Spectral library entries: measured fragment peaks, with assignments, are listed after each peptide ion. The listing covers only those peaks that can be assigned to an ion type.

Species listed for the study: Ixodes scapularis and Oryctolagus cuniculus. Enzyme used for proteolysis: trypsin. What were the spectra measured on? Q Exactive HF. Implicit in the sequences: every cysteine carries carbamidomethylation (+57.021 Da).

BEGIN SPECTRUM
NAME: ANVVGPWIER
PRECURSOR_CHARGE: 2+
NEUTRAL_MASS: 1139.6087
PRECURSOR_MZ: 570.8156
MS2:
84.045: 0.044 [Imm-E-H2O]
86.097: 0.267 [Imm-L/I]
87.056: 0.017 [Imm-N]
102.056: 0.014 [Imm-E]
127.088: 0.019 [internal GP-CO]
155.083: 0.015 [internal GP]
158.093: 0.043 [a2]
159.093: 0.015 [Imm-W]
169.062: 0.162 [b2-NH3]
171.150: 0.056 [internal VV-CO]
175.120: 0.058 [y1]
186.089: 1.000 [b2]
186.123: 0.034 [internal NV-CO]
199.145: 0.019 [internal VV]
214.120: 0.030 [internal NV]
257.163: 0.072 [a3]
268.131: 0.016 [b3-NH3]
285.158: 0.415 [b3]
304.164: 0.026 [y2]
342.178: 0.022 [y5-NH3++]
350.695: 0.028 [y5++]
356.232: 0.016 [a4]
367.200: 0.014 [b4-NH3]
384.227: 0.025 [b4]
417.247: 0.018 [y3]
603.328: 0.018 [y4]
700.382: 0.063 [y5]
740.380: 0.013 [y6-NH3]
757.405: 0.220 [y6]
856.474: 0.098 [y7]
955.549: 0.013 [y8]
END SPECTRUM
Match probability: 0.99